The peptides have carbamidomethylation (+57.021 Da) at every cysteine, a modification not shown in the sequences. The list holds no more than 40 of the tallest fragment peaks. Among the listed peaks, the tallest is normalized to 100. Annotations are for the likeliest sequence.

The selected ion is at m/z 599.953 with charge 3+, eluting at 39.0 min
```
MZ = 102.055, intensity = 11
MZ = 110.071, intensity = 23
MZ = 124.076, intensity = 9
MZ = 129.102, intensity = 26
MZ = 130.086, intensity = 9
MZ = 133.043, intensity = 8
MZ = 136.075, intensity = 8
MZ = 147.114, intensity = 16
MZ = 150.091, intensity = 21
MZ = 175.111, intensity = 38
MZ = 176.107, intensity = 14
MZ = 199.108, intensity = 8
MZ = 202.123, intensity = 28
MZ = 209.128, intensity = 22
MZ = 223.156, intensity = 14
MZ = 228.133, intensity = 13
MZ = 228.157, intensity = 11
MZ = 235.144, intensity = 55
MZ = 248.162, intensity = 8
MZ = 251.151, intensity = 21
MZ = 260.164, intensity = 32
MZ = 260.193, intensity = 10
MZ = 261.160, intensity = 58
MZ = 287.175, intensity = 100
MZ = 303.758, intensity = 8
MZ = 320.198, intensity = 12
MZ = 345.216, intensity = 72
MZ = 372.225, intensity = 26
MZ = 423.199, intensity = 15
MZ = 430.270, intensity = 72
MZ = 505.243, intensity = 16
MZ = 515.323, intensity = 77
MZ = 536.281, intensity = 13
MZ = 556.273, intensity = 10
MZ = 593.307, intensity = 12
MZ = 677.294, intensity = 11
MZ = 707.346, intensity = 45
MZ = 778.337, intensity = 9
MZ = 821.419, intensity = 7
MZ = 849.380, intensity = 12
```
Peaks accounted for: 345.216 = y3+ | 707.346 = b7+ | 129.102 = y1-H2O+ | 110.071 = H immonium | 251.151 = b2+ | 505.243 = y4+ | 147.114 = y1+ | 423.199 = b4+ | 223.156 = a2+ | 536.281 = b5+ | 593.307 = b6+ | 849.380 = y8+ | 677.294 = y6+ | 102.055 = E immonium | 130.086 = y1-NH3+ | 778.337 = y7+ | 133.043 = C(cam) immonium | 248.162 = y2+
Putative IDs: {"HLGDLGNIEATGDCPTK": "firm"}
Mods: only the fixed ones | Molecular formula: C74H120N22O28S | Theoretical neutral mass: 1796.8363 Da | Share of listed intensity explained: 35% | Cleavages seen: 12 of 16 | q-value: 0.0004 | Protein match: Superoxide dismutase [Cu-Zn] (Sod1, P61851) | Taxon: Drosophila melanogaster | Precursor neutral mass: 1796.837 Da

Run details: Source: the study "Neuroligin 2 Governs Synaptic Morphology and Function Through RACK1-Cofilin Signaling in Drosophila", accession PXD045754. Derived from Drosophila melanogaster. The sample: extract: affinity pull-down. Digestion enzyme: trypsin. MS instrument: Q Exactive | fragmentation: HCD.